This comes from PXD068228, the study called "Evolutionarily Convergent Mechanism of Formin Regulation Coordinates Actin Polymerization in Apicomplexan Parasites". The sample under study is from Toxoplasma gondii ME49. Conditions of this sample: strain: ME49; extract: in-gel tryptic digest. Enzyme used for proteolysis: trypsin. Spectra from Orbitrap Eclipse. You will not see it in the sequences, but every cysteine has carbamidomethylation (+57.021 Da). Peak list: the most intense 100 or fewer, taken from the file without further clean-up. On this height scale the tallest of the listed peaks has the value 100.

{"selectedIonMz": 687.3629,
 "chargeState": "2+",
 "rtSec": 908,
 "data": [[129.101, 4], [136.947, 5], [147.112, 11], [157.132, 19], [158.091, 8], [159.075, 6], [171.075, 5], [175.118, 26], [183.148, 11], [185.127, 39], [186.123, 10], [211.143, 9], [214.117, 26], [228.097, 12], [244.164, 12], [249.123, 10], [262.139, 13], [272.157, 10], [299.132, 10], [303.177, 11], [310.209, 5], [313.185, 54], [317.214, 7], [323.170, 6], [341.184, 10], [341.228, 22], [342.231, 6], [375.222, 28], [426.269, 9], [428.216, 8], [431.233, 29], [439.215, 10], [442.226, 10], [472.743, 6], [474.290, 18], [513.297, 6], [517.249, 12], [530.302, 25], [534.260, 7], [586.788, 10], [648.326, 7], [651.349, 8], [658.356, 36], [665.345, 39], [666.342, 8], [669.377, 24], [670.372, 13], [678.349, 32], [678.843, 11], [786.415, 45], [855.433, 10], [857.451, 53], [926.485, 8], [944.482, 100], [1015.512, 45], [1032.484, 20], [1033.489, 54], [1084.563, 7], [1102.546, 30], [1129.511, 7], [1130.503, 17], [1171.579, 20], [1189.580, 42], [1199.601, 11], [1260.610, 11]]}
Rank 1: LASSASAQQVQQR
Est. probability: 99%
Competing matches: none in contention
PTMs: none
Precursor error: +3.9 ppm
Explained intensity: 55%
Backbone bonds with an ion: 12 of 12
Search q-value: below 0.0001
Source protein: ATP-dependent RNA helicase (TGME49_205540, S8GDR3)
Location: 91-103
Species: Toxoplasma gondii
Observed mass: 1372.711 Da
Order not fixed by the main ion series: none
Peak annotations:
y8 944.482
y7 857.451
y6 786.415
y9 1015.512
y11 1189.580
b2 185.127
y5 658.356
precursor-H2O++ 678.349
y10 1102.546
y3 431.233
y1 175.118
y4 530.302
y11-H2O 1171.579
a2 157.132
a3 244.164
b6 517.249
b12 1199.601
y12 1260.610
y2 303.177
precursor-NH3++ 678.843
y11-NH3++ 586.788
b3 272.157
b4-H2O 341.184
y8-H2O 926.485
y1-NH3 158.091
int(AS) 159.075
y8++ 472.743